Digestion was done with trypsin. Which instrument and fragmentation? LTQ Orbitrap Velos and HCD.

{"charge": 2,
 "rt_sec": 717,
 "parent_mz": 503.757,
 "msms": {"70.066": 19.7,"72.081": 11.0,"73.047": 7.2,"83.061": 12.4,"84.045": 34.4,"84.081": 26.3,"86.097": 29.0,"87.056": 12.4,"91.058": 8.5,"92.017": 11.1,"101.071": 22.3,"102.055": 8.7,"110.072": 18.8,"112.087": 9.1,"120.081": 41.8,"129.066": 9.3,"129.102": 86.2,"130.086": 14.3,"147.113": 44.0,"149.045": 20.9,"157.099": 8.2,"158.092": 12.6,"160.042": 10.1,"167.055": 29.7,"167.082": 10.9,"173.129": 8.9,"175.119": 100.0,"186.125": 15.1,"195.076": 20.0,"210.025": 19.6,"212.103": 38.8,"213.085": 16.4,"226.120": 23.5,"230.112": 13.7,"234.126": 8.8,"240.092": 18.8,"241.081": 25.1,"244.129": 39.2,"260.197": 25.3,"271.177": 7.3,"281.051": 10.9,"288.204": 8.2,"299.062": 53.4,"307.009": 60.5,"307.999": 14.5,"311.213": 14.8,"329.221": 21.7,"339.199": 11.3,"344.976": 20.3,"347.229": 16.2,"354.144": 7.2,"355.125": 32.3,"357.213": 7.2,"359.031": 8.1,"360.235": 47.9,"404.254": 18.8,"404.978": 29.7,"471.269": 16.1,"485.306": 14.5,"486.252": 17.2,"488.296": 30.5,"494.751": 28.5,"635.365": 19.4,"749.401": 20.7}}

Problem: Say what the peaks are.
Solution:
* 175.119 = y_1 +R
* 360.235 = y_3 +GK
* 488.296 = y_4 +Q
* 635.365 = y_5 +F
* 749.401 = y_6 +N
* 158.092 = y_1-NH3
* 471.269 = y_4-NH3
* 241.081 = b_2-NH3
* 354.144 = b_3-H2O
* 355.125 = b_3-NH3
* 101.071 = a_1
* 230.112 = a_2
* 494.751 = precursor-H2O^2
* 84.045 = immonium E-H2O
* 84.081 = immonium K-NH3
* 87.056 = immonium N
* 102.055 = immonium E
* 112.087 = immonium R-NH3
* 120.081 = immonium F

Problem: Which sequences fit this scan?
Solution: QENFQGKR - 0.99

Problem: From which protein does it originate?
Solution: Beta-crystallin A1 (Cryba1, P02525), residues 21 to 28.